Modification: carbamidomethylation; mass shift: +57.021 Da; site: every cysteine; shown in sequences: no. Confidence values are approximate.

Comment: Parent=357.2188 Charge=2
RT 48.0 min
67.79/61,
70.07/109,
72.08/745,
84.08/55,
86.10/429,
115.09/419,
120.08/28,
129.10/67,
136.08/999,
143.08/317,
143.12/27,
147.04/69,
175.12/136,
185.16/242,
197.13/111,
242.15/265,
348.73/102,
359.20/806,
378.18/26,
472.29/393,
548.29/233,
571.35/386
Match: AAVLPSR
Reliability: 95%
Molecular formula: C31H56N10O9
Mass error: -0.2 ppm
Matched intensity: 66%
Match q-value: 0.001
Protein's organism: Pseudomonas putida
Neutral mass: 712.423 Da
Peak identities:
70.07 Imm-P
72.08 Imm-V
86.10 Imm-L/I
115.09 a2
143.08 b2
175.12 y1
242.15 b3
359.20 y3
472.29 y4
571.35 y5

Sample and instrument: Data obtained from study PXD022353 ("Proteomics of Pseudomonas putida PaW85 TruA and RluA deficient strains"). Sample source (organism): Pseudomonas putida KT2440. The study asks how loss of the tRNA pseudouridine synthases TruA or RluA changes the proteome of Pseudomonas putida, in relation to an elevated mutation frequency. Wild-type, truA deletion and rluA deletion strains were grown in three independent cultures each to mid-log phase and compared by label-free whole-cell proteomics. Sample details: strain: PaW85 (KT2440 isogenic); material: whole cells; genotype: wild type; medium: M9 glucose + casamino acids; time: mid-log phase. Protease for the digest: trypsin. The measurements were made on LTQ Orbitrap XL.